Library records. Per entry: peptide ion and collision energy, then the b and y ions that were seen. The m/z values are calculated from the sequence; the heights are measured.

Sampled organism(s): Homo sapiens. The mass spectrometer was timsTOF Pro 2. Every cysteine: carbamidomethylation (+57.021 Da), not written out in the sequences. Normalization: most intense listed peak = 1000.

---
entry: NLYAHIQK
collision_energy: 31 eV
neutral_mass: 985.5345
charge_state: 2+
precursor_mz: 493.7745
mz: [228.134, 275.171, 388.255, 391.198, 525.314, 596.352, 599.294, 712.378, 759.415, 840.436, 872.499]
ab: [229, 383, 517, 275, 417, 337, 213, 271, 1000, 375, 233]
ion: ["b2", "y2", "y3", "b3", "y4", "y5", "b5", "b6", "y6", "b7", "y7"]

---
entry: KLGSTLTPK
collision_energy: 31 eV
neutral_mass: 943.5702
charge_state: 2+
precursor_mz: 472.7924
mz: [345.213, 458.297, 487.287, 646.377, 701.419, 703.398, 798.472, 816.483]
ab: [1000, 1000, 745, 355, 700, 778, 833, 678]
ion: ["y3", "y4", "b5", "y6", "b7", "y7", "b8", "y8"]

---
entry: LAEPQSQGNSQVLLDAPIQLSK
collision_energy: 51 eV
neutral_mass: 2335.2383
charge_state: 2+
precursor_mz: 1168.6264
mz: [475.287, 539.282, 588.372, 626.314, 685.424, 754.373, 756.461, 811.394, 871.488, 925.437, 984.572, 1012.469, 1097.656, 1140.528, 1196.725, 1239.596, 1352.680, 1411.816, 1465.765, 1582.880]
ab: [313, 300, 263, 548, 1000, 548, 364, 277, 281, 194, 180, 207, 230, 341, 267, 217, 212, 313, 198, 336]
ion: ["y4", "b5", "y5", "b6", "y6", "b7", "y7", "b8", "y8", "b9", "y9", "b10", "y10", "b11", "y11", "b12", "b13", "y13", "b14", "y15"]

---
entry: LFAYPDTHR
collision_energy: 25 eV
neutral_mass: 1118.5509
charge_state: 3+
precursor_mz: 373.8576
mz: [261.160, 312.178, 313.156, 394.688, 413.226, 528.253, 625.305, 788.369]
ab: [508, 468, 758, 661, 484, 823, 1000, 726]
ion: ["b2", "y2", "y5(2+)", "y6(2+)", "y3", "y4", "y5", "y6"]

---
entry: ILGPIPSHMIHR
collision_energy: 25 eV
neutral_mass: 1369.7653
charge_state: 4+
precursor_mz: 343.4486
mz: [284.197, 312.178, 347.184, 381.250, 390.700, 425.262, 439.227, 495.769, 556.302, 693.361, 780.393, 877.446]
ab: [251, 242, 407, 308, 559, 265, 664, 531, 630, 1000, 753, 213]
ion: ["b3", "y2", "y5(2+)", "b4", "y6(2+)", "y3", "y7(2+)", "y8(2+)", "y4", "y5", "y6", "y7"]